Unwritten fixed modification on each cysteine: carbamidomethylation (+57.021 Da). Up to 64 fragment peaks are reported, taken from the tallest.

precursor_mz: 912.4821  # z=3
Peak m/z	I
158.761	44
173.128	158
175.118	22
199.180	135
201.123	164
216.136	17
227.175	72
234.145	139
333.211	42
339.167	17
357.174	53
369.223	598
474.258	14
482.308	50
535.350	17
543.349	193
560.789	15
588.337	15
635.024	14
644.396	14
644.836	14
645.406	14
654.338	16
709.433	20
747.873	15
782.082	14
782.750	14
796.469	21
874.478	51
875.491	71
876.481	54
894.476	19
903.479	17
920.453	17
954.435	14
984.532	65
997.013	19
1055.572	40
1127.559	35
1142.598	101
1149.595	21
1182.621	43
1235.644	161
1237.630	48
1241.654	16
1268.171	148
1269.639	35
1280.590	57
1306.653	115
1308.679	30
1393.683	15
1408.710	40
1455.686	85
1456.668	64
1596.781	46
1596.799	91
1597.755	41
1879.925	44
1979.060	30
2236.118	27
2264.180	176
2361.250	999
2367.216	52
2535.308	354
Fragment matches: 175.118 y1, 369.223 y3, 482.308 y4, 709.433 y6, 796.469 y7, 984.532 y9, 1055.572 y10, 1142.598 y11, 1979.060 y20, 2264.180 y23, 2361.250 y24, 2535.308 y26, 1268.171 y26 2+, 201.123 b2, 1393.683 b15, 747.873 b16 2+, 1127.559 b24 2+, 2367.216 b25, 1308.679 y27-H2O 2+, 357.174 b4-H2O, 2236.118 b24-H2O, 173.128 a2, 199.180 internal II-CO, 227.175 internal II
Candidates, best first:
#1 TVSSPPTSPRPGSAATVSASTSNIIPPR (confidence 99%)
Elemental formula: C116H195N35O41 | Share of listed intensity explained: 65% | Cleavages seen: 14 of 27 | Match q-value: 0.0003 | Organism: Homo sapiens | Order taken from the database: T1-V2, P6-S8, P9-A15, S20-T21, N23-I24

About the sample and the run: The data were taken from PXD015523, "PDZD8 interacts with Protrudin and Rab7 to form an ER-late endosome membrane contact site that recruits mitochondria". The sample derives from Homo sapiens. The sample: strain: HCT116; material: cells; treatment: DSP crosslinking; extract: immunoprecipitation, on-bead tryptic digest. Proteins were digested with trypsin. The peptides were measured on Q Exactive Plus. Processing: isotope clusters collapsed and converted to charge 1; other peaks left as measured.